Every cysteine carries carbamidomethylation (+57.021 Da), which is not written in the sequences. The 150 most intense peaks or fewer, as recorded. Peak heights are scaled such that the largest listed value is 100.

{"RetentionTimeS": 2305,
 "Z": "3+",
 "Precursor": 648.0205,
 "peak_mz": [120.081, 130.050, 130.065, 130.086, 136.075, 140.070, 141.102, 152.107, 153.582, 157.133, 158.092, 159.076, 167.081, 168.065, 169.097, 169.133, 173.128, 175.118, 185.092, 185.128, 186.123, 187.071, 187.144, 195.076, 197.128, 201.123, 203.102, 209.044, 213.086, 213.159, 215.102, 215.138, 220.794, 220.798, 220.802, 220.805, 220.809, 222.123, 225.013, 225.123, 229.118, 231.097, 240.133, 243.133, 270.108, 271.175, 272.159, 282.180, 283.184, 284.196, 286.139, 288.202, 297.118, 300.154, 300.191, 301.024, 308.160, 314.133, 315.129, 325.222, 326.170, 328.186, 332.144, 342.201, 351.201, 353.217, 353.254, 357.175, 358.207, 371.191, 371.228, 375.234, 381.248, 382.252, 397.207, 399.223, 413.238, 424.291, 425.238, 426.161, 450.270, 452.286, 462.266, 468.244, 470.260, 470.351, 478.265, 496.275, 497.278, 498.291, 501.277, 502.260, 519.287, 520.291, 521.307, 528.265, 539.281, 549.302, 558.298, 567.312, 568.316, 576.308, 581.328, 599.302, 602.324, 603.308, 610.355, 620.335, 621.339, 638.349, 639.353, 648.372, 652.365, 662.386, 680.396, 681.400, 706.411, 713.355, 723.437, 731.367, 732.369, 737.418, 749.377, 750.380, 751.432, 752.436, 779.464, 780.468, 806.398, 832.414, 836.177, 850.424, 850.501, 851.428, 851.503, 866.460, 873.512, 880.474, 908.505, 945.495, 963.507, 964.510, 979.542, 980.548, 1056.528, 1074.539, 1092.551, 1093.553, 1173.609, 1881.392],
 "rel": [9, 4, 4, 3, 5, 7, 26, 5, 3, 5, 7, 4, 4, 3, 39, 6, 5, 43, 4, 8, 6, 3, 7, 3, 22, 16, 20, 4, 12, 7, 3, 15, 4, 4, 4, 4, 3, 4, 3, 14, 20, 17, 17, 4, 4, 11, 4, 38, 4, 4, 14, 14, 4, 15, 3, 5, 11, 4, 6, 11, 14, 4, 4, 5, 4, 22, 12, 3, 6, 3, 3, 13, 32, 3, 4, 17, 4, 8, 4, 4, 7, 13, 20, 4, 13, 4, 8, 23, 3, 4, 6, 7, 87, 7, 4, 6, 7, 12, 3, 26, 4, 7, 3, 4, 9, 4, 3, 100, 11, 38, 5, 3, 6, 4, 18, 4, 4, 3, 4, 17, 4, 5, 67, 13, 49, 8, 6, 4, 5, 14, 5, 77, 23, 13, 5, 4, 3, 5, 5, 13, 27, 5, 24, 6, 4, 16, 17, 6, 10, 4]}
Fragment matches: 175.118 (y1), 288.202 (y2), 375.234 (y3), 462.266 (y4), 519.287 (y5), 620.335 (y6), 749.377 (y7), 850.424 (y8), 963.507 (y9), 1092.551 (y10), 169.097 (b2), 240.133 (b3), 353.217 (b4), 452.286 (b5), 567.312 (b6), 638.349 (b7), 751.432 (b8), 850.501 (b9), 979.542 (b10), 158.092 (y1-NH3), 271.175 (y2-NH3), 358.207 (y3-NH3), 501.277 (y5-H2O), 502.260 (y5-NH3), 602.324 (y6-H2O), 603.308 (y6-NH3), 731.367 (y7-H2O), 832.414 (y8-H2O), 945.495 (y9-H2O), 1074.539 (y10-H2O), 1173.609 (y11-H2O), 222.123 (b3-H2O), 549.302 (b6-H2O), 141.102 (a2), 325.222 (a4), 424.291 (a5), 610.355 (a7), 723.437 (a8), 157.133 (int AL-CO), 159.076 (int TG), 173.128 (int SL-CO), 185.128 (int AL), 187.071 (int DA), 187.144 (int LT-CO), 197.128 (int LT-H2O), 201.123 (int SL), 203.102 (int TE-CO), 213.086 (int TE-H2O), 213.159 (int LV), 215.102 (int VD), 215.138 (int LT), 225.123 (int EL-H2O), 229.118 (int VE), 231.097 (int TE), 243.133 (int EL), 282.180 (int PAL), 284.196 (int ALV), 286.139 (int VDA), 300.154 (int DAI), 314.133 (int TET-H2O), 328.186 (int LVD), 332.144 (int TET), 342.201 (int IVE), 381.248 (int PALV), 399.223 (int ALVD), 413.238 (int AIVE), 496.275 (int PALVD), 283.184 (int PAL M+1), 382.252 (int PALV M+1), 497.278 (int PALVD M+1), 520.291 (y5 M+1), 568.316 (b6 M+1), 621.339 (y6 M+1), 639.353 (b7 M+1), 732.369 (y7-H2O M+1), 750.380 (y7 M+1), 752.436 (b8 M+1), 851.428 (y8 M+1), 851.503 (b9 M+1), 964.510 (y9 M+1), 980.548 (b10 M+1), 1093.553 (y10 M+1)
Call: APALVDAIVELTETGSSLR
Match confidence: 0.99
Formula: C84H144N22O30; Mass error: -1.1 ppm; Explained intensity: 80%; Cleavages seen: 17 of 18; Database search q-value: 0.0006; Protein: ATP phosphoribosyltransferase (hisG, Q1Q1F2); Species: Kuenenia stuttgartiensis; Neutral mass: 1941.040 Da

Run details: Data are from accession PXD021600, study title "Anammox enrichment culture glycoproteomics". The study covers Candidatus Kuenenia stuttgartensis and Candidatus Brocadia sapporoensis. Enzymatic digestion was performed using trypsin. These are HCD spectra acquired on Q Exactive.